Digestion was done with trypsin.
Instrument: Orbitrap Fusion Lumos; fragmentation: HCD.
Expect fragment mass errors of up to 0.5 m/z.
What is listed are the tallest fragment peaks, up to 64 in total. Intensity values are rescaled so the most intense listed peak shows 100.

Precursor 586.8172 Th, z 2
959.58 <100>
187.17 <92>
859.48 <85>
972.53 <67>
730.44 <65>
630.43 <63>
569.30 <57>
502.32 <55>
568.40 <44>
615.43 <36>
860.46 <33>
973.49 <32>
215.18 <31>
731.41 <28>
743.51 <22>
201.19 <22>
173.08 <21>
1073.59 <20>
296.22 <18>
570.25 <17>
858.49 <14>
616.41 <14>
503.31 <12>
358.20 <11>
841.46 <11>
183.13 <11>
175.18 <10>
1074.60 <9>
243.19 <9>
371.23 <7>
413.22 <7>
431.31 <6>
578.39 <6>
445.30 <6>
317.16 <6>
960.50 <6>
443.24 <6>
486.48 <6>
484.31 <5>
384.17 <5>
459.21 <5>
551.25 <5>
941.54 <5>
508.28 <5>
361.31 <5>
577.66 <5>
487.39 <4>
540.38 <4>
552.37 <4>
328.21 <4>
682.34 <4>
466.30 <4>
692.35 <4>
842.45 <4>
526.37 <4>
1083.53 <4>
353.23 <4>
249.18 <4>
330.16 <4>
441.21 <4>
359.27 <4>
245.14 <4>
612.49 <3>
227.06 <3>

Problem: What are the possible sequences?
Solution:
1. VTLEDLGQAAR: 0.99

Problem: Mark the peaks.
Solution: a(2) = 173.08; y(1) = 175.18; b(2)-H2O = 183.13; b(2) = 201.19; b(3)-H2O = 296.22; y(3) = 317.16; b(4) = 443.24; y(4) = 445.30; y(5)-H2O = 484.31; y(5) = 502.32; y(5) iso1 = 503.31; b(5)-H2O = 540.38; y(6) = 615.43; y(6) iso1 = 616.41; y(7) = 730.44; y(7) iso1 = 731.41; y(8)-H2O = 841.46; y(8) = 859.48; y(8) iso1 = 860.46; y(9) = 972.53; y(9) iso1 = 973.49; y(10) = 1073.59; y(10) iso1 = 1074.60